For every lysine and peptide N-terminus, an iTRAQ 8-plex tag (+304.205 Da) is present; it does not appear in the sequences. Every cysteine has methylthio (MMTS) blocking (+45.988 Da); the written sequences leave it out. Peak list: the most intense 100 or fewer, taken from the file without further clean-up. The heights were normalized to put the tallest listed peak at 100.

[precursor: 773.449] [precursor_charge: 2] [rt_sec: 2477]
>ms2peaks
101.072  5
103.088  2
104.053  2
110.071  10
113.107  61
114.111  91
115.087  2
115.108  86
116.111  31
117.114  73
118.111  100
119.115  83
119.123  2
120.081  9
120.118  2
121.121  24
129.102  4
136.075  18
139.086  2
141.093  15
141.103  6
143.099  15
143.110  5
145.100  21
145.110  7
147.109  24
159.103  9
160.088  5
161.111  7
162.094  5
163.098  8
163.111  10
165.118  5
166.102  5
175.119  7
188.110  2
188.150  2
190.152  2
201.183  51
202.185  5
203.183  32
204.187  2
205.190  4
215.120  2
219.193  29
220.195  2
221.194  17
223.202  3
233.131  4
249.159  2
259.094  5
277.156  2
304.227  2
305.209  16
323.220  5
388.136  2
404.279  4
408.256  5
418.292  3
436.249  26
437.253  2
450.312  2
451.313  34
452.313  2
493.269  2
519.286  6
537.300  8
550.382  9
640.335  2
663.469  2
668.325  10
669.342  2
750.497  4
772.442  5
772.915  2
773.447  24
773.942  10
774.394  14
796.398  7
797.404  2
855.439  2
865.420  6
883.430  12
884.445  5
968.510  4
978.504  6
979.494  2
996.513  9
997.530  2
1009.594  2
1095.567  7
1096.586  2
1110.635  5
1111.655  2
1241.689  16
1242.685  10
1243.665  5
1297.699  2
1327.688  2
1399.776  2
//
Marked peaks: y(1) 451.31, y(2) 550.38, y(3) 663.47, y(4) 750.50, y(6) 1009.59, y(7) 1110.64, b(1) 436.25, b(2) 537.30, b(3) 668.33, b(4) 796.40, b(5) 883.43, b(6) 996.51, b(7) 1095.57, b(2)-H2O 519.29, b(5)-H2O 865.42, b(6)-H2O 978.50, b(6)-NH3 979.49, a(1) 408.26, a(3) 640.34, a(6) 968.51, prec^2 773.45, immonium Q 101.07, immonium M 104.05, intact tag 305.21, reporter 113.11, reporter 114.11, reporter 115.11, reporter 116.11, reporter 117.11, reporter 118.11, reporter 119.12, reporter 120.12, reporter 121.12, b(1) iso1 437.25, y(1) iso1 452.31, prec^2 iso1 773.94, b(4) iso1 797.40
Shortlist:
  MTMQSLVK (0.99)
Mods: only the fixed ones; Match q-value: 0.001; Observed mass: 1544.883 Da; Order taken from the database: none

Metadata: The biological source of the sample is Trichinella pseudospiralis. Sample conditions: material: excretory-secretory products of muscle larvae; time: muscle larva stage; isolates mixed: USA, Australia, Russia (2 channels each). The digesting enzyme was trypsin. The spectra were recorded on Q Exactive.